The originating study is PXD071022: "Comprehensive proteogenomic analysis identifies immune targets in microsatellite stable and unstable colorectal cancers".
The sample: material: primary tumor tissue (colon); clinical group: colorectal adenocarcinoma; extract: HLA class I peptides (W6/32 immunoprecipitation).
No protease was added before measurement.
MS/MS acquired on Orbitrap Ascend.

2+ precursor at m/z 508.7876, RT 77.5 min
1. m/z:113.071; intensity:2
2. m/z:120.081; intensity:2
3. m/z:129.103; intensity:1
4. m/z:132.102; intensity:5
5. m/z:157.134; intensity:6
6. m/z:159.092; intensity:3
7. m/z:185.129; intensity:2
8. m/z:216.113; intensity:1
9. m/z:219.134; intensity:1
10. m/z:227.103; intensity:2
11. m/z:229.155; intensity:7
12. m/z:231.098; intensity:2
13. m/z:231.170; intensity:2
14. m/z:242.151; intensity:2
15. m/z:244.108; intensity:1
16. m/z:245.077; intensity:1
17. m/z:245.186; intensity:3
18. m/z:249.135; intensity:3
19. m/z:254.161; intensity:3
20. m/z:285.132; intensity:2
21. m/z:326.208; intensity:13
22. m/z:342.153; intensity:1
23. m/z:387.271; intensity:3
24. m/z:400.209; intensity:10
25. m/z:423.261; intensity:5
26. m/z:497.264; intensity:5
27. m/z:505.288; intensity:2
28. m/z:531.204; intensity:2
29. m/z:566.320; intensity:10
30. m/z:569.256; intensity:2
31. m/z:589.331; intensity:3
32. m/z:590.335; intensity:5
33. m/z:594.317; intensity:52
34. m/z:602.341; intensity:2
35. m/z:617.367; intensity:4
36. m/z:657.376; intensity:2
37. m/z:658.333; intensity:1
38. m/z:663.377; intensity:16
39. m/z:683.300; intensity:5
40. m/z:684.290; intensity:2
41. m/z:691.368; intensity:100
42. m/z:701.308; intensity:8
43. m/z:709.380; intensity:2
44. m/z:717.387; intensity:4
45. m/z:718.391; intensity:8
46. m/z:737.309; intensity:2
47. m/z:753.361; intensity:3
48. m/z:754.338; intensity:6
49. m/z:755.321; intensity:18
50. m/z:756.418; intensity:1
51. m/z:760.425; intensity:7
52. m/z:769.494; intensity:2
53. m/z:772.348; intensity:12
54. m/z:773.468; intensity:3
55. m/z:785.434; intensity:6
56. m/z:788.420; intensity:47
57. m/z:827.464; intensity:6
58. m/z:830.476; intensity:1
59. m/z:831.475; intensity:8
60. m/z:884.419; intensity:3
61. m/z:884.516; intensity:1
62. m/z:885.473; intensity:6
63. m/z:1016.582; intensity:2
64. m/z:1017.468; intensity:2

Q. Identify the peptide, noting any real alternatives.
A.
1. GWRPPPPPL (almost certain, 99%)

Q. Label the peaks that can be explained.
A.
- 132.102: y1
- 229.155: y2
- 326.208: y3
- 423.261: y4
- 617.367: y6
- 773.468: y7
- 244.108: b2
- 400.209: b3
- 497.264: b4
- 249.135: b4²⁺
- 594.317: b5
- 691.368: b6
- 788.420: b7
- 885.473: b8
- 216.113: a2
- 566.320: a5
- 663.377: a6
- 760.425: a7
- 254.161: internal RP
- 159.092: W immonium

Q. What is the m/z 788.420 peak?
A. The signal at m/z 788.420 corresponds to b7, namely the first 7 residues (GWRPPPP), charge 1+.

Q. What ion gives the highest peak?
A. The peak at m/z 691.368 belongs to b6, i.e. the first 6 residues (GWRPPP), charge 1+.